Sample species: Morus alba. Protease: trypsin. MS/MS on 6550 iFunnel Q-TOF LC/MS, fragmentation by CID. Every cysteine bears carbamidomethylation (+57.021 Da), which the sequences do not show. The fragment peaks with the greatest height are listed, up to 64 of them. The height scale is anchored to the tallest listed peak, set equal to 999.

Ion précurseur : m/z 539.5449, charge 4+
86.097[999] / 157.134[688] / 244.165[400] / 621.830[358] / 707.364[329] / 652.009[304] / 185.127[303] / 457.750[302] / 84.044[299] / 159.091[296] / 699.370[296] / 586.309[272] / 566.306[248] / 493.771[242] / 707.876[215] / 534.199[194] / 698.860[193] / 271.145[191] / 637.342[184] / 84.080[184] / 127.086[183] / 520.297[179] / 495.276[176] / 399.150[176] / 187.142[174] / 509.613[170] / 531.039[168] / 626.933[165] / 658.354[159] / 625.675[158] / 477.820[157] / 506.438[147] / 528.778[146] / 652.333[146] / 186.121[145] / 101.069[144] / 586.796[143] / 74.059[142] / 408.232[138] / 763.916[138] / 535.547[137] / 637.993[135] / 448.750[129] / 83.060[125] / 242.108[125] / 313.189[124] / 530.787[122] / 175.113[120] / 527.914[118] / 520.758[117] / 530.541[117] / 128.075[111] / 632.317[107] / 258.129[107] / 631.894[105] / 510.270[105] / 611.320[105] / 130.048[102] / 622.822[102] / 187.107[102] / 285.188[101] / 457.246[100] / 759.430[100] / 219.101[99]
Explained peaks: y1²⁺ = 74.059; imm. E-H2O = 84.044; imm. K-NH3 = 84.080; imm. L/I = 86.097; imm. Q = 101.069; a2 = 157.134; imm. W = 159.091; b2 = 185.127; int GK = 186.121; y2 = 244.165; a3 = 285.188; b3 = 313.189; b8-NH3²⁺ = 448.750; y8²⁺ = 457.750; y13³⁺ = 509.613; b5-H2O = 510.270; y10²⁺ = 586.309; b6-H2O = 611.320; y11²⁺ = 621.830; b17³⁺ = 637.993; y12-NH3²⁺ = 698.860; y12²⁺ = 707.364; y13²⁺ = 763.916
Interpretation: ALQQSTLK[Carbamyl]AWAGKEENIPK, 0.90
Modifications: carbamylation on K8
Matched intensity: 49%
Bond coverage: 9 of 18
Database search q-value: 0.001
Precursor neutral mass: 2154.150 Da
Stretches of unproven order: A1-L2, Q4-T6, W10-A11, G12-I17